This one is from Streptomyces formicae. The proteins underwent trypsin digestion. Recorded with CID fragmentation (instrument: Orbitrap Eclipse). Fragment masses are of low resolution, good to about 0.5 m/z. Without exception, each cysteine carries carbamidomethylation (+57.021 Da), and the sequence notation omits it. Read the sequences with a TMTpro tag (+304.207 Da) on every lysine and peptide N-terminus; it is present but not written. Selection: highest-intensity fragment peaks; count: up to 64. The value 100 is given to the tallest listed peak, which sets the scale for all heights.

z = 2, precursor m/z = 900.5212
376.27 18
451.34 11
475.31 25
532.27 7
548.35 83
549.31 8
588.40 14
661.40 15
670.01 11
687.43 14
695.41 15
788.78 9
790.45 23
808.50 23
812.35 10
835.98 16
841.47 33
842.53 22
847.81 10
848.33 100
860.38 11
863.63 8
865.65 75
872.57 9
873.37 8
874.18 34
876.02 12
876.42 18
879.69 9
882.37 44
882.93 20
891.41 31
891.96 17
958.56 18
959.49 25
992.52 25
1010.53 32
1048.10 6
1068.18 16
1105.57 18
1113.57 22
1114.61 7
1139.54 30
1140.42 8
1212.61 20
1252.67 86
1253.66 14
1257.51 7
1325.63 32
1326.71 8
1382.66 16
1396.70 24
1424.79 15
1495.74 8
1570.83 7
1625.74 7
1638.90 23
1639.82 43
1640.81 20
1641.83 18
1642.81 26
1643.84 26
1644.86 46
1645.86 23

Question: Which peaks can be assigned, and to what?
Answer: 451.34: y1 +K; 548.35: y2 +P; 661.40: y3 +L; 790.45: y4 +E; 1105.57: y7 +LSD; 1325.63: y9 +GY; 1424.79: y10 +V; 376.27: b1 +A; 475.31: b2 +V; 532.27: b3 +G; 695.41: b4 +Y; 808.50: b5 +L; 1010.53: b7 +SD; 1139.54: b8 +E; 1252.67: b9 +L; 992.52: y6 or b7-H2O; 891.41: prec-H2O++; 549.31: y2 isotope; 1140.42: b8 isotope; 1253.66: b9 isotope; 1326.71: y9 isotope

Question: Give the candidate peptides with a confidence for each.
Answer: AVGYLSDELPK
ID confidence: very strong, 99%